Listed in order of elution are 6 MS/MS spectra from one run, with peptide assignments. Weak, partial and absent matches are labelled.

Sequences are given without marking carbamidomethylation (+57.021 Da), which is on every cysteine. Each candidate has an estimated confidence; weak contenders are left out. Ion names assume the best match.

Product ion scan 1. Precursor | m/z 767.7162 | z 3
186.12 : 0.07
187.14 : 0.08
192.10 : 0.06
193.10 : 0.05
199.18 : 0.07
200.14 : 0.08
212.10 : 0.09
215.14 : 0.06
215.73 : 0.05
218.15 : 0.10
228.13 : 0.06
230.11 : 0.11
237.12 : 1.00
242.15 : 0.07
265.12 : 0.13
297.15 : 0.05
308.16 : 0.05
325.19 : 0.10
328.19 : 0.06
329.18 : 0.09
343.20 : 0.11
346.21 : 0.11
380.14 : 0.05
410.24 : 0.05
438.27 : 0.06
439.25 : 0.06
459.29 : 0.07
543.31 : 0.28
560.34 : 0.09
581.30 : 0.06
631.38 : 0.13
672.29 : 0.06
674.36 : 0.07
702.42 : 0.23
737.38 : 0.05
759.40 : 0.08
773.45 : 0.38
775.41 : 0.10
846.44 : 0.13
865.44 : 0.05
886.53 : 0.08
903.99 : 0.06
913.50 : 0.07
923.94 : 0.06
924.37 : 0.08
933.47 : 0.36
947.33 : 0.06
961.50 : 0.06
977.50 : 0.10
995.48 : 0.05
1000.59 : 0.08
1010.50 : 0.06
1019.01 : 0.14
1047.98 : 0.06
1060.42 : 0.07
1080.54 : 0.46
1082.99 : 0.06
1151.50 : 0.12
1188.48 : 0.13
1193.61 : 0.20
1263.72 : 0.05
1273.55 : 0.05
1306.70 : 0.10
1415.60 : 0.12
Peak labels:
- a2, 237.12
- y8, 773.45
- y5-NH3, 543.31
- y7, 702.42
- y19++, 1019.01
- b10, 1188.48
- y6, 631.38
- b2, 265.12
- b12, 1415.60
- y3, 346.21
- y7-NH3++, 343.20
- y2, 218.15
- y3-NH3, 329.18
- y5, 560.34
- internal-TI-CO, 187.14
- y10, 1000.59
- y9, 886.53
- y2-H2O, 200.14
- y4, 459.29
- b9, 1060.42
- internal-QL, 242.15
- b8, 947.33
- internal-TI, 215.14
- y18++, 961.50
- internal-LN, 228.13
- y19-NH3++, 1010.50
- b3, 380.14
Suggested sequence: TYDDTSNQLQLNIAAATIQAK plus a sodium ion in place of a proton (+21.982 Da), site not determined
Certainty: highly likely, 90%

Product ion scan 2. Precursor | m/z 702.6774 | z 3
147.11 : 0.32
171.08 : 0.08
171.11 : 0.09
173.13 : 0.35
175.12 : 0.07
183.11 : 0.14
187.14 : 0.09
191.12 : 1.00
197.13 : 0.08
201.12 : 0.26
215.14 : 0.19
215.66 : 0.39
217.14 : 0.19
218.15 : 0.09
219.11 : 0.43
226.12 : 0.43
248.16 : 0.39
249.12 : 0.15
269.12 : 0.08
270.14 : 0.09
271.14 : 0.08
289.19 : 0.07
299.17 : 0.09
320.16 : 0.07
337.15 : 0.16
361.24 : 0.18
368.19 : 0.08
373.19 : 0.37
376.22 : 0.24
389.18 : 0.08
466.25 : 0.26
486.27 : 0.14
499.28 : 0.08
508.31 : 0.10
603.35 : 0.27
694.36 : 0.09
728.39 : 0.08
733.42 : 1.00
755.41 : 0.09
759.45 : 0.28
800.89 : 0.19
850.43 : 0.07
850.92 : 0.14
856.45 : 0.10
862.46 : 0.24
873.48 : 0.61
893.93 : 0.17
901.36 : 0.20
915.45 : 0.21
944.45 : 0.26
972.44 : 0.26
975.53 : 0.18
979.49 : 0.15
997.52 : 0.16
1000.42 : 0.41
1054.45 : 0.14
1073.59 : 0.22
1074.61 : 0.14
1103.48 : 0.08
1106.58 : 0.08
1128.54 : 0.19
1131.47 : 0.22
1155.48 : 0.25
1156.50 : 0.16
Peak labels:
- y6, 733.42
- a2, 191.12
- internal-PQ, 226.12
- b2, 219.11
- b10, 1000.42
- y2, 248.16
- internal-PQF, 373.19
- y1, 147.11
- y17++, 944.45
- a10, 972.44
- y7, 862.46
- b11, 1131.47
- b9, 901.36
- y14++, 800.89
- internal-IT, 215.14
- y3, 361.24
- y8, 975.53
- y16++, 893.93
- internal-FT, 249.12
- internal-PQFI, 486.27
- y4, 508.31
- internal-IT-CO, 187.14
- y9, 1106.58
- a11, 1103.48
- b4-H2O, 389.18
- internal-IT-H2O, 197.13
- b3, 320.16
- y15++, 850.43
Suggested sequence: AFTSVSNDGVMLEPQFITK with a sodium ion in place of a proton (+21.982 Da); the site is not settled
Certainty: highly likely, 90%

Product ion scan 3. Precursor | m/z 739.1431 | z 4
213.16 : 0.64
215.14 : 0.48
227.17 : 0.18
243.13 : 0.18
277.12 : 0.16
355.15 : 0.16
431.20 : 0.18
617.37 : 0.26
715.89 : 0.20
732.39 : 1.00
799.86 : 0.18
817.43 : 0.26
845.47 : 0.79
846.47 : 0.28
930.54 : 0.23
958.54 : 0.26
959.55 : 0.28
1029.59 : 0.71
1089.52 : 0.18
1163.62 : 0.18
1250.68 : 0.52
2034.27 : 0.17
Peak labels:
- y6, 732.39
- y7, 845.47
- y9, 1029.59
- b2, 213.16
- internal-TI, 215.14
- y8 iso1, 959.55
- y8, 958.54
- y5, 617.37
- internal-LL, 227.17
- internal-EMGL, 431.20
- internal-LE, 243.13
Suggested sequence: VLEEMGLETIGTHGTTAALALLN[+0.9840]DQVKK
Certainty: about even, 55%

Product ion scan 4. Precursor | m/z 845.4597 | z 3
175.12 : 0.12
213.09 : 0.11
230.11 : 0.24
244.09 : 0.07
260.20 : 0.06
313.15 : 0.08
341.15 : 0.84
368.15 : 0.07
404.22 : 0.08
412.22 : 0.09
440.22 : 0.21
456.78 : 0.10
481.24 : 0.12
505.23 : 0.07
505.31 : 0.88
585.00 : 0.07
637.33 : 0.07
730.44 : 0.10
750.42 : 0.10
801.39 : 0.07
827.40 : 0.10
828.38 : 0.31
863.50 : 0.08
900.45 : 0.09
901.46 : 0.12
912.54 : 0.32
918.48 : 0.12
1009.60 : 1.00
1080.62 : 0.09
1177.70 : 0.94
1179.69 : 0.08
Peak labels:
- y9, 1009.60
- y11, 1177.70
- y9++, 505.31
- internal-PDQ, 341.15
- y8, 912.54
- internal-VPDQ, 440.22
- b9, 918.48
- b5-NH3, 481.24
- internal-PD, 213.09
- y8++, 456.78
- y10, 1080.62
- b9-H2O, 900.45
- b8-H2O, 801.39
- internal-PPSLQN, 637.33
- b4-NH3, 368.15
- internal-DQ, 244.09
- y2, 260.20
Suggested sequence: QAQGLSFSVPDQVPAPPSLQNILK
Certainty: highly likely, 90%

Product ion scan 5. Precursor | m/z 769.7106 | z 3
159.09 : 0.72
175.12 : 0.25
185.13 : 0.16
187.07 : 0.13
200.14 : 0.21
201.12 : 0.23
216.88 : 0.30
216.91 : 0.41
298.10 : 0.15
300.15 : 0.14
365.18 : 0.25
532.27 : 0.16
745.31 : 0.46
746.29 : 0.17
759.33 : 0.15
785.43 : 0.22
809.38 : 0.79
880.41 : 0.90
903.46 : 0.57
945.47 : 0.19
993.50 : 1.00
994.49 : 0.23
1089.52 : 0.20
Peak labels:
- y8, 993.50
- y7, 880.41
- y6, 809.38
- imm(W), 159.09
- y1, 175.12
- a2, 200.14
- y4, 532.27
- internal-IA, 185.13
Suggested sequence: NLTTQQVEDWVIANYLEN[+0.9840]R
Certainty: highly likely, 85%

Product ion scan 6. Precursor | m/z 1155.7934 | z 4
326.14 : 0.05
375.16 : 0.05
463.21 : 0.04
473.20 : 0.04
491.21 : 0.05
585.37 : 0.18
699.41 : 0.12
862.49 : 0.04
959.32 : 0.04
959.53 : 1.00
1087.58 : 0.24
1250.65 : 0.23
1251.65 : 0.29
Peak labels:
- y8, 959.53
- y10 iso1, 1251.65
- y9, 1087.58
- y10, 1250.65
- y5, 585.37
- y6, 699.41
- b3-H2O, 326.14
- b4, 491.21
- y7, 862.49
- b4-H2O, 473.20
Suggested sequence: EVDFFSIGTNDLIQYTM[+15.9949]AADRMN[+0.9840]EQVSYLYQPYNPSILR isolated at M+1
Certainty: less likely, 15%
Other candidates: EVDFFSIGTN[+0.9840]DLIQYTM[+15.9949]AADRMNEQVSYLYQPYNPSILR isolated at M+1 [less likely, 15%]; EVDFFSIGTNDLIQYTM[+15.9949]AADRMNEQVSYLYQPYNPSILR isolated at M+2 [less likely, 10%]; EVDFFSIGTNDLIQYTMAADRM[+15.9949]NEQVSYLYQPYNPSILR isolated at M+2 [less likely, 5%]

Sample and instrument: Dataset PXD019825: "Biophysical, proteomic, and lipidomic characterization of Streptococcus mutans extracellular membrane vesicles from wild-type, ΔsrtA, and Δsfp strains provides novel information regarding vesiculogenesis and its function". organism=Streptococcus mutans serotype C. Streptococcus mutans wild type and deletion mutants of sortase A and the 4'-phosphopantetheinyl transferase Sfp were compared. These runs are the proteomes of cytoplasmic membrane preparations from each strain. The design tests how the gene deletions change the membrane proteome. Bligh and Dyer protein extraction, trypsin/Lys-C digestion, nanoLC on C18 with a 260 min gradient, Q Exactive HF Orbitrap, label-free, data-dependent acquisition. Protease used: trypsin. Run on Q Exactive HF.